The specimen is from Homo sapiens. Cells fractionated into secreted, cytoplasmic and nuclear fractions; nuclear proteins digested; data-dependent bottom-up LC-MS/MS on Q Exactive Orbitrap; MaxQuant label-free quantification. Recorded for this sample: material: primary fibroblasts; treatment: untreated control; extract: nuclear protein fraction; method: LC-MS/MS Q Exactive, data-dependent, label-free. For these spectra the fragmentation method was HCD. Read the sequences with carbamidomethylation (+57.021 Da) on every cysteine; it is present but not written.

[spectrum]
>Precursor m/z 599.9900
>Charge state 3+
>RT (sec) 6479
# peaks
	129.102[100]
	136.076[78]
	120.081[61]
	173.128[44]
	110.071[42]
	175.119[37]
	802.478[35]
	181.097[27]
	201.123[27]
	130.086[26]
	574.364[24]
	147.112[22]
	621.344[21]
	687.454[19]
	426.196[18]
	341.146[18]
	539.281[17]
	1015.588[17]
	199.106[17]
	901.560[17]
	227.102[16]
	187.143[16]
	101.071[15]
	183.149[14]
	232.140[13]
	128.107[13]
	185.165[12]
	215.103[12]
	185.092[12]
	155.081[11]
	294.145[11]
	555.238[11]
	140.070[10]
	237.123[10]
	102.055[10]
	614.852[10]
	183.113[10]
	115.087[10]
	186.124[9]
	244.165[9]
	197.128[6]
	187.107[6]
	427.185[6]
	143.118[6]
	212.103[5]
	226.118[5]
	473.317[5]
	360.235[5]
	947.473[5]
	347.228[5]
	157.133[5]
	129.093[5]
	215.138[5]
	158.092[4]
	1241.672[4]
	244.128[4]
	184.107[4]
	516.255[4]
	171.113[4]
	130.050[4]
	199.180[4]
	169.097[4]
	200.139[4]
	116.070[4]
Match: QTVDIPENVDITLKGR (confidence 0.90)
Modifications: none
Chemical formula: C77H132N22O27
Calculated monoisotopic mass: 1796.9632 Da
Protein: Large ribosomal subunit protein uL6 (RPL9, P32969)
Protein's organism: Homo sapiens
Observed mass: 1796.948 Da
Ions assigned:
101.07 a1+
102.06 imm(E)
158.09 y1-NH3+
175.12 y1+
212.10 b2-H2O+
232.14 y2+
341.15 PEN internal
360.24 y3+
426.20 b4-H2O+
427.19 b4-NH3+
473.32 y4+
539.28 b5-H2O+
555.24 PENVD internal
574.36 y5+
621.34 y11++
687.45 y6+
802.48 y7+
1015.59 y9+
1241.67 y11+